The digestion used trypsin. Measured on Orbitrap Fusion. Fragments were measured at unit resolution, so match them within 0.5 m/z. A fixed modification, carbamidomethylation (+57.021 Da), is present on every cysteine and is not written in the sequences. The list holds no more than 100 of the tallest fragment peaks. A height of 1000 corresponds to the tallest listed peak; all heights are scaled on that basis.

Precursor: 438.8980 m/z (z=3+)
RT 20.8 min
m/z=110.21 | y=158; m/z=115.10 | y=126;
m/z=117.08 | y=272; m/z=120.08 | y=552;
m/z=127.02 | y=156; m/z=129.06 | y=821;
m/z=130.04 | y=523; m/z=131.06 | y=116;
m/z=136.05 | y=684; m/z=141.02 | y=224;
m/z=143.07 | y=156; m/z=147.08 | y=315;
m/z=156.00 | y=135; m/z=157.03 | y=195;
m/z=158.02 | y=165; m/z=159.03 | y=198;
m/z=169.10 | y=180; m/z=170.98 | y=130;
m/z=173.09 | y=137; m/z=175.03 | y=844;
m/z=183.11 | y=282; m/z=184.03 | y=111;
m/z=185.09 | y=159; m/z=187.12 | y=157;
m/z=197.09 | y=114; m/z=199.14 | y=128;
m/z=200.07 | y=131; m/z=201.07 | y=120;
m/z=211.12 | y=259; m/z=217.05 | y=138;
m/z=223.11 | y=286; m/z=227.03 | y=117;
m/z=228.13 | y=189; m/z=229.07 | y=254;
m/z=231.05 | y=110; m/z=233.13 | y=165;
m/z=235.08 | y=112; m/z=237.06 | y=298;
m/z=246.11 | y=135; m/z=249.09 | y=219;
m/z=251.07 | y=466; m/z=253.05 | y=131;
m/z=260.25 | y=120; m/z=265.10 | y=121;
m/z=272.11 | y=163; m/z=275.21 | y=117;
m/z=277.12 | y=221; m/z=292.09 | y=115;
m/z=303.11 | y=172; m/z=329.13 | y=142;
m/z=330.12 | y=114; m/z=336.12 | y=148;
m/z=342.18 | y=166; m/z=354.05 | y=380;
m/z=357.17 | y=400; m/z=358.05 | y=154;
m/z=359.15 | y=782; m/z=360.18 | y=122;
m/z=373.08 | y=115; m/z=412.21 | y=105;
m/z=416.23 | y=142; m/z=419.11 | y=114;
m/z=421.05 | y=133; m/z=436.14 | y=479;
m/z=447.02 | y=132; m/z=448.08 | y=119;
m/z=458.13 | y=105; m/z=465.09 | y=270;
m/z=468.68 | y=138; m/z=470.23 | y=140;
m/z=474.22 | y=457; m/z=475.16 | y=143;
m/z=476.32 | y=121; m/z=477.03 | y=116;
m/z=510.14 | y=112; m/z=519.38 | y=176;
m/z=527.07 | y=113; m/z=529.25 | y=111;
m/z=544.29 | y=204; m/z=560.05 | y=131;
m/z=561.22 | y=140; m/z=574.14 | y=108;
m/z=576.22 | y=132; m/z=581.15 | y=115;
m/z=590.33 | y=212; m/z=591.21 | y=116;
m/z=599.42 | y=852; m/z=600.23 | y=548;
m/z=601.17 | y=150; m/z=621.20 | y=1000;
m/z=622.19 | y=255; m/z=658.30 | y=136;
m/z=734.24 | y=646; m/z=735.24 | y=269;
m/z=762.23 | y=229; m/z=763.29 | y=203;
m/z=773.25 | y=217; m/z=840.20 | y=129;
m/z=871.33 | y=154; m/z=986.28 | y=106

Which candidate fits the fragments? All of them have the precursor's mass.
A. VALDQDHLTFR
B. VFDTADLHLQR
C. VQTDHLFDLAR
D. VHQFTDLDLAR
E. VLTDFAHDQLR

(C)
Number of matched b and y ions: 4 for A, 6 for B, 14 for C, 7 for D and 3 for E.

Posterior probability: 99%
Interpreted peaks: 120.08 (imm. F); 157.03 (y1-H2O); 175.03 (y1); 200.07 (a2); 228.13 (b2 or y2-H2O); 229.07 (y2-NH3); 246.11 (y2); 329.13 (b3); 342.18 (y3-NH3); 359.15 (y3); 360.18 (y3 13C); 436.14 (y7^2); 474.22 (y4); 475.16 (y4 13C); 544.29 (y9^2); 581.15 (b5); 621.20 (y5); 622.19 (y5 13C); 734.24 (y6); 735.24 (y6 13C); 871.33 (y7)